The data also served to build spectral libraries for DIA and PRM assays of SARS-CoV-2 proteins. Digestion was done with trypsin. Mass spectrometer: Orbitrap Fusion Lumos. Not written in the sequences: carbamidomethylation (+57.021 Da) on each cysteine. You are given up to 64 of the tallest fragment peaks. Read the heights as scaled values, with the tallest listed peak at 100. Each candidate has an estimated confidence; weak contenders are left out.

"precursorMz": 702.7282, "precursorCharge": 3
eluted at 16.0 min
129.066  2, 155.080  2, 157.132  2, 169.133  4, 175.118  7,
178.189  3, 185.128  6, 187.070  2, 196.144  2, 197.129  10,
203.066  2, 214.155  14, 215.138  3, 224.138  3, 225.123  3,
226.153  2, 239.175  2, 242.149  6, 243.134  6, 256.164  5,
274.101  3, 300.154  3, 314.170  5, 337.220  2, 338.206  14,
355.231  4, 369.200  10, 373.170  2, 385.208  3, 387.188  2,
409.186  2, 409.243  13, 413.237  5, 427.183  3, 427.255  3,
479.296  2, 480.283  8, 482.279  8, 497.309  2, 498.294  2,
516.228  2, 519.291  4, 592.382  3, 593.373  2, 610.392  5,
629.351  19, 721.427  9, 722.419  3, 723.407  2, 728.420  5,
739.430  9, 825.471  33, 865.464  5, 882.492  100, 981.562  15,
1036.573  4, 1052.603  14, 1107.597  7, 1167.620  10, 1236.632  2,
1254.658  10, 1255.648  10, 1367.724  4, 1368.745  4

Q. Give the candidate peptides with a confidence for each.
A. QLLAALEISDAVGPVFLGHR
Estimated confidence: 0.99

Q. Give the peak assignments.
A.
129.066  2 [?], 155.080  2 [int GP], 157.132  2 [int LA-CO], 169.133  4 [int PV-CO], 175.118  7 [y1],
178.189  3 [?], 185.128  6 [int LA], 187.070  2 [int DA], 196.144  2 [?], 197.129  10 [int PV],
203.066  2 [int SD], 214.155  14 [a2], 215.138  3 [int LE-CO], 224.138  3 [b2-H2O], 225.123  3 [b2-NH3],
226.153  2 [?], 239.175  2 [?], 242.149  6 [b2], 243.134  6 [int LE], 256.164  5 [int LAA],
274.101  3 [int SDA], 300.154  3 [?], 314.170  5 [int ALE], 337.220  2 [b3-H2O], 338.206  14 [b3-NH3],
355.231  4 [b3], 369.200  10 [y3], 373.170  2 [int SDAV], 385.208  3 [int AALE], 387.188  2 [int ISDA],
409.186  2 [?], 409.243  13 [b4-NH3], 413.237  5 [y7 2+], 427.183  3 [?], 427.255  3 [int ALEI],
479.296  2 [b5-H2O], 480.283  8 [b5-NH3], 482.279  8 [y4], 497.309  2 [b5], 498.294  2 [?],
516.228  2 [?], 519.291  4 [?], 592.382  3 [b6-H2O], 593.373  2 [b6-NH3], 610.392  5 [b6],
629.351  19 [y5], 721.427  9 [b7-H2O], 722.419  3 [b7-NH3], 723.407  2 [?], 728.420  5 [y6],
739.430  9 [b7], 825.471  33 [y7], 865.464  5 [y8-NH3], 882.492  100 [y8], 981.562  15 [y9],
1036.573  4 [b10-H2O], 1052.603  14 [y10], 1107.597  7 [b11-H2O], 1167.620  10 [y11], 1236.632  2 [y12-H2O],
1254.658  10 [y12], 1255.648  10 [?], 1367.724  4 [y13], 1368.745  4 [?]

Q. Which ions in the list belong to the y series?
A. y1, y3, y4, y5, y6, y7, y8, y9, y10, y11, y12 and y13.

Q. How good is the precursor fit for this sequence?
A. The m/z calculates to 702.7284, so the error is -0.3 ppm.